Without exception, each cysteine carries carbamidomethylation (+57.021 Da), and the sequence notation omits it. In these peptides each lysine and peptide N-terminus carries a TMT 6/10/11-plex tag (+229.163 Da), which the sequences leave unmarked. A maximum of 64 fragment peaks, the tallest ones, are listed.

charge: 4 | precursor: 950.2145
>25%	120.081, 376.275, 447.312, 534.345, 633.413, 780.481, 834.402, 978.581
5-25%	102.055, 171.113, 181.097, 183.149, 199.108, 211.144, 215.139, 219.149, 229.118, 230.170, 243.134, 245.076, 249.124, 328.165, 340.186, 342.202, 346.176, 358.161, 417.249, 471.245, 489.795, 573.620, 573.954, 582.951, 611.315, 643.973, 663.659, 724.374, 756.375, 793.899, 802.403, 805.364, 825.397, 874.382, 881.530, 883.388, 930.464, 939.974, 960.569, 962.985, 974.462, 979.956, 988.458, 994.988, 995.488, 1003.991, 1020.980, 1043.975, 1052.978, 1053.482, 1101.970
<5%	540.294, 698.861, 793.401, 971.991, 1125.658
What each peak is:
mz,ion
376.275,y1+
447.312,y2+
534.345,y3+
633.413,y4+
780.481,y5+
881.530,y6+
978.581,y7+
489.795,y7++
1125.658,y8+
540.294,b5++
805.364,b9++
1101.970,b14++
960.569,y7-H2O+
698.861,b8-H3PO4++
756.375,b9-H3PO4++
883.388,b11-H3PO4++
988.458,b13-H3PO4++
1052.978,b14-H3PO4++
171.113,internal PT-CO
181.097,internal PT-H2O
183.149,internal PI-CO
199.108,internal PT
211.144,internal PI
215.139,internal IE-CO
229.118,internal ID
243.134,internal IE
245.076,internal DE
249.124,internal TF
328.165,internal FPT-H2O
340.186,internal PIE
342.202,internal IID
346.176,internal FPT
358.161,internal IDE
471.245,internal EIID
102.055,Imm-E
120.081,Imm-F
230.170,tag ion
1053.482,b14-H3PO4++ isotope
Assignment: M[Oxidation]KESET[Phospho]FSDSS[Phospho]PIEIIDEFPTFVSAK (confidence 40%); or M[Oxidation]KESETFS[Phospho]DSS[Phospho]PIEIIDEFPTFVSAK (confidence 35%); or M[Oxidation]KESET[Phospho]FSDS[Phospho]SPIEIIDEFPTFVSAK (confidence 5%); or M[Oxidation]KES[Phospho]ETFSDSS[Phospho]PIEIIDEFPTFVSAK (confidence 5%)
Positional isomers that this scan does not fully resolve.
Protein's organism: Mus musculus
Observed mass: 3796.829 Da

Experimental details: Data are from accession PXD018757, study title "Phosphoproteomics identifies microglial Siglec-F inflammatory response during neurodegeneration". The sample under study is from Mus musculus. Sample details: method: TMT labelled, phosphopeptide enrichment, LC-MS/MS. The peptides result from digestion with trypsin. Fragmentation = HCD.